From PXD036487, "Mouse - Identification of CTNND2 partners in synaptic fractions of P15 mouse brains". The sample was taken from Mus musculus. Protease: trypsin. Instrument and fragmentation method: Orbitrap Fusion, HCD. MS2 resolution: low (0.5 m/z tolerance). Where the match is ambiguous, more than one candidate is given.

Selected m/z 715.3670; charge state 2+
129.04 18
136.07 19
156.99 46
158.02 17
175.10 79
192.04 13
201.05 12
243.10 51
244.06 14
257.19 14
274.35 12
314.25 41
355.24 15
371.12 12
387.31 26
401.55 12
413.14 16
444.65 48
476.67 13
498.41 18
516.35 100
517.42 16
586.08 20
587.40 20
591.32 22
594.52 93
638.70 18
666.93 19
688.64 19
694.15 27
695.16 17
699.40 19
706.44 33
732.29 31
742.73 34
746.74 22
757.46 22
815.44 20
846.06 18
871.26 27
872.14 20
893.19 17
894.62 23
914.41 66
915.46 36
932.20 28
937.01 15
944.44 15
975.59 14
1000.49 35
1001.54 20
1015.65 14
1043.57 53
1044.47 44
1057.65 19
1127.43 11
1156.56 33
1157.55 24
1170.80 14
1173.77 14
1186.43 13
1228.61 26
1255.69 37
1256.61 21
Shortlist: {"(ac)-AEAVERTDELVR": "very strong"}
Mods: acetylation on the N-terminus; Molecular formula: C59H100N18O23; Matched intensity: 55%; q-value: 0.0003; Residues whose order the peaks leave open: A1-E2, T7-D8
Peak assignments: y4 516.35; y10++ 594.52; y1 175.10; b8 914.41; b9 1043.57; b2 243.10; y7++ 444.65; b9 isotope 1044.47; b3 314.25; b11 1255.69; b8 isotope 915.46; y8-NH3 1000.49; b10 1156.56; precursor-H2O++ 706.44; y6 732.29; y3 387.31; b10 isotope 1157.55; b11 isotope 1256.61; y8-NH3 isotope 1001.54; y4-H2O 498.41; y4 isotope 517.42; b4 413.14; y2-NH3 257.19; y2 274.35